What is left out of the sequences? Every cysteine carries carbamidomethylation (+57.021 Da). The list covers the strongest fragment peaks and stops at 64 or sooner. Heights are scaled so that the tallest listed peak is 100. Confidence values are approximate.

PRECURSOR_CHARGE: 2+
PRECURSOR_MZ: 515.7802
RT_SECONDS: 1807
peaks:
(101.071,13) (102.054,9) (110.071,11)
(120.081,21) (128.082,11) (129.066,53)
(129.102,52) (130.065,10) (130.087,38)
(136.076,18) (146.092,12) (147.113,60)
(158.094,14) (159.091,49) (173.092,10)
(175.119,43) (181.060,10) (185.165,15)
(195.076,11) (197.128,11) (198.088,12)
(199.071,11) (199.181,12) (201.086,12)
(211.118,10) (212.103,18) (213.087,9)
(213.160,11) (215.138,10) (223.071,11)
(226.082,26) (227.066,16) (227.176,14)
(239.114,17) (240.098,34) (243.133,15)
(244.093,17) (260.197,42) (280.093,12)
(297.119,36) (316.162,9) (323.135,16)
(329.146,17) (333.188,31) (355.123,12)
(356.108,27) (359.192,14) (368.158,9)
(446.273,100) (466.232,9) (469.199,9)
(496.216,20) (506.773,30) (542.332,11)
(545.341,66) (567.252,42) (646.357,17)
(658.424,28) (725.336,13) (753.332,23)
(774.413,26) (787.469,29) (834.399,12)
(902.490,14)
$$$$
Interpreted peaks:
101.071	a1
102.054	imm E
158.094	y1-NH3
175.119	y1
226.082	b2-H2O
227.066	b2-NH3
244.093	b2
316.162	y3-NH3
333.188	y3
355.123	b3-H2O
356.108	b3-NH3
446.273	y4
506.773	parent-H2O²⁺
545.341	y5
658.424	y6
787.469	y7
902.490	y8
Match: QDELVISAR (99%)
Modifications: none; Elemental formula: C43H75N13O16; Calculated monoisotopic mass: 1029.5455 Da; Precursor error: +0.4 ppm; Explained intensity: 35%; Bonds covered: 7 of 8

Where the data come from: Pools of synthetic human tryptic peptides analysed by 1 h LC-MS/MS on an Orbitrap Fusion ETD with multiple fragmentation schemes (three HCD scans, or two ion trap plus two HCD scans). Sample details: run type: standard. The peptide ions were fragmented by HCD. Source: synthetic peptides.